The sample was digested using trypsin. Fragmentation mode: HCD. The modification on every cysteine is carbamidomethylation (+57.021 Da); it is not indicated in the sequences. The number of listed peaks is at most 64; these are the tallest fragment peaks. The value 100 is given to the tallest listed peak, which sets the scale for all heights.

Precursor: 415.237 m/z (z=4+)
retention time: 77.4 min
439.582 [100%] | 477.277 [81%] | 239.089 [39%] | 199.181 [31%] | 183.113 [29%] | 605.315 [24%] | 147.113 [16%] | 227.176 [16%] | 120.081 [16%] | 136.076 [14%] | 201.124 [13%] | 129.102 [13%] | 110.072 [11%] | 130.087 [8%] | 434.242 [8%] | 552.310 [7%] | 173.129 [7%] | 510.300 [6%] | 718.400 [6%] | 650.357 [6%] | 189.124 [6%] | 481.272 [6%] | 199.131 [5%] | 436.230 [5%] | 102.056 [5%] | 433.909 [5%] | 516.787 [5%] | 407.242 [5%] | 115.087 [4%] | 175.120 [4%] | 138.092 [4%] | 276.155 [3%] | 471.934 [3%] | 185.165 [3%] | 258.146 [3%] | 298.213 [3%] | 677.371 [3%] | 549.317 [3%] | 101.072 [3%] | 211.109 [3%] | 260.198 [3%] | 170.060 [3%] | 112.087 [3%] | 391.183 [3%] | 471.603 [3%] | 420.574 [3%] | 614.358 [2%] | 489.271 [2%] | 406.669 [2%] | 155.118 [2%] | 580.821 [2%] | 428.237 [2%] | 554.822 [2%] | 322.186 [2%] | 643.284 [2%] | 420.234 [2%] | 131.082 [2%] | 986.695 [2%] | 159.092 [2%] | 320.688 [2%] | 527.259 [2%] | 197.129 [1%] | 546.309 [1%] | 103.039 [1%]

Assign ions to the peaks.
Imm-Q at 101.07 | a1 at 102.06 | Imm-R-NH3 at 112.09 | Imm-F at 120.08 | y1 at 175.12 | a2 at 201.12 | b2-H2O at 211.11 | y2 at 322.19 | y10^3 at 420.57 | y3 at 436.23 | y11^3 at 439.58 | y12^3 at 477.28 | y7^2 at 481.27 | y13^3 at 510.30 | y8^2 at 516.79 | b10-H2O^2 at 546.31 | y4 at 549.32 | y9^2 at 552.31 | y11-NH3^2 at 650.36 | y5 at 677.37

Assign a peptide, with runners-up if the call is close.
EVLGRAAQRQINFR, 99%

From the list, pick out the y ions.
y1, y2, y3, y4, y5, y7, y8, y9, y10, y11, y12 and y13.

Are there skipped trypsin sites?
The chain stayed uncut after R5 and R9, which makes 2.